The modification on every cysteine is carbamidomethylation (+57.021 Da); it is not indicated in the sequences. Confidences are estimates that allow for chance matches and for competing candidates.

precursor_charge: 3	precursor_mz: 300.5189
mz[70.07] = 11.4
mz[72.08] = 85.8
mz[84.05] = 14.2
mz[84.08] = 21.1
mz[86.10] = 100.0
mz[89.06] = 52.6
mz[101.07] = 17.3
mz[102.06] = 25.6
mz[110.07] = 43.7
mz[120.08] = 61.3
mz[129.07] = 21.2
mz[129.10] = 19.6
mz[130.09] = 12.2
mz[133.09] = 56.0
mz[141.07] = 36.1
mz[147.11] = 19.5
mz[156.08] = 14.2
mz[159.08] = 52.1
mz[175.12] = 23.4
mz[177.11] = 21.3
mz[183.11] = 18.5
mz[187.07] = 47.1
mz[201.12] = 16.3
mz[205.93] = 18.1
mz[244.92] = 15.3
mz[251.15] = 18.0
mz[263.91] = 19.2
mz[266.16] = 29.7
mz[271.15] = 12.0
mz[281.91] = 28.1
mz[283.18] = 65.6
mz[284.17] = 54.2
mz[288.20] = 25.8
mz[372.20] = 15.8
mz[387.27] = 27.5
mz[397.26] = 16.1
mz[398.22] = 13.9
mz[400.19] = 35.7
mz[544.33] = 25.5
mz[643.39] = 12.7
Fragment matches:
175.12  y1 +R
288.20  y2 +I
387.27  y3 +V
271.15  b2 +RN
400.19  b3 +E
372.20  a3
72.08  immonium V
84.05  immonium E-H2O
86.10  immonium L/I
102.06  immonium E
Proposed peptides:
1. RNELVIR	confident
Modifications: none
Formula: C38H70N14O11
Precursor mass error: +0.0 ppm
Intensity explained: 30%
Backbone bonds with an ion: 5 of 6
Species: Homo sapiens
Residues whose order the peaks leave open: R1-N2

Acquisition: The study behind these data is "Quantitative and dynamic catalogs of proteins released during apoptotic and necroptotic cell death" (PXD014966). Sample: Homo sapiens. The sample: treatment: vehicle (DMSO); time: 7 h; method: label-free. The protein sample was treated with trypsin for digestion. Fragmentation type: HCD.